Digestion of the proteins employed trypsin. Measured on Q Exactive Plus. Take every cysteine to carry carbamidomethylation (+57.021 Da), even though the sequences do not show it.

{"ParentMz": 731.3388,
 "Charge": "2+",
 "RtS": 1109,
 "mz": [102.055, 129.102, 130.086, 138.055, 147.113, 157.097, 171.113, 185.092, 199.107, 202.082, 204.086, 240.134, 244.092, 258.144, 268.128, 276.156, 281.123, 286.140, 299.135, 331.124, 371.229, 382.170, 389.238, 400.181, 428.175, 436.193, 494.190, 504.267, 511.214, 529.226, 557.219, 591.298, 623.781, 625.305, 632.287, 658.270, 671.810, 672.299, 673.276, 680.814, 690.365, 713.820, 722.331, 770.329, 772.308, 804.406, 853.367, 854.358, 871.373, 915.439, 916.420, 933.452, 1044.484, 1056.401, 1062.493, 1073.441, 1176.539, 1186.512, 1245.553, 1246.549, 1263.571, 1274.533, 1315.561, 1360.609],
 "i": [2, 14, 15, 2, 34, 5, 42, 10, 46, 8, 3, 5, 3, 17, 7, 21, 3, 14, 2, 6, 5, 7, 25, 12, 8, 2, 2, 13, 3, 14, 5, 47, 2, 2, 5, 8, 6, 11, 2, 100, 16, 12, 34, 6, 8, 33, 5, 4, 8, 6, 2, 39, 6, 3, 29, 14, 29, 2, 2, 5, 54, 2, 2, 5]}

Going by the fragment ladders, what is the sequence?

The uncharged mass of the precursor at m/z 731.3388 (2+) is 1460.663 Da.

In the y series, reading runs from the C-terminus and begins at water plus a proton (19.018):
y1 147.113: +128.095 = K
y2 276.156: +129.043 = E
y3 389.238: +113.082 = L/I
y4 504.267: +115.029 = D
y5 591.298: +87.031 = S
y6 690.365: +99.067 = V
y7 804.406: +114.041 = N
y8 933.452: +129.046 = E
y9 1062.493: +129.041 = E
y10 1176.539: +114.046 = N
y11 1263.571: +87.032 = S
y12 1360.609: +97.038 = P
Remainder from the last y ion to MH+: 101.06 = T

b series, N-terminal residue first, counted from a proton (1.007):
b2 199.107: +198.100 = perhaps P + T (order unknown)
b3 286.140: +87.033 = S
b4 400.181: +114.041 = N
b5 529.226: +129.045 = E
b6 658.270: +129.044 = E
b7 772.308: +114.038 = N
b8 871.373: +99.065 = V
b10 1073.441: +202.068 = perhaps A + M, or D + S (order unknown)
b11 1186.512: +113.071 = L/I
b12 1315.561: +129.049 = E
Last b -> MH+ - H2O (whole peptide): 128.10 = K

The spectrum is assigned to TPSNEENVSDLEK, calculated mass 1460.663 Da. Note that the steps do not separate L from I.

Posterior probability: 99%
Peak annotations: 102.06 -> immonium E, 129.10 -> y1-H2O, 130.09 -> y1-NH3, 147.11 -> y1, 157.10 -> int(PS-CO), 171.11 -> a2, 185.09 -> int(PS), 199.11 -> b2, 202.08 -> int(SN), 244.09 -> int(NE), 258.14 -> a3, 268.13 -> b3-H2O, 276.16 -> y2, 281.12 -> int(PSN-H2O), 286.14 -> b3, 299.14 -> int(PSN), 331.12 -> int(SNE), 371.23 -> y3-H2O, 382.17 -> b4-H2O, 389.24 -> y3, 400.18 -> b4, 428.18 -> int(PSNE), 504.27 -> y4, 511.21 -> b5-H2O, 529.23 -> b5, 557.22 -> int(PSNEE), 591.30 -> y5, 623.78 -> y11-NH3^2+, 632.29 -> y11^2+, 658.27 -> b6, 671.81 -> y12-H2O^2+, 672.30 -> y12-NH3^2+, 680.81 -> y12^2+, 690.37 -> y6, 722.33 -> p-H2O^2+, 772.31 -> b7, 804.41 -> y7, 853.37 -> b8-H2O, 854.36 -> b8-NH3, 871.37 -> b8, 915.44 -> y8-H2O, 916.42 -> y8-NH3, 933.45 -> y8, 1044.48 -> y9-H2O, 1056.40 -> b10-NH3, 1062.49 -> y9, 1073.44 -> b10, 1176.54 -> y10, 1186.51 -> b11, 1245.55 -> y11-H2O, 1246.55 -> y11-NH3, 1263.57 -> y11, 1315.56 -> b12, 1360.61 -> y12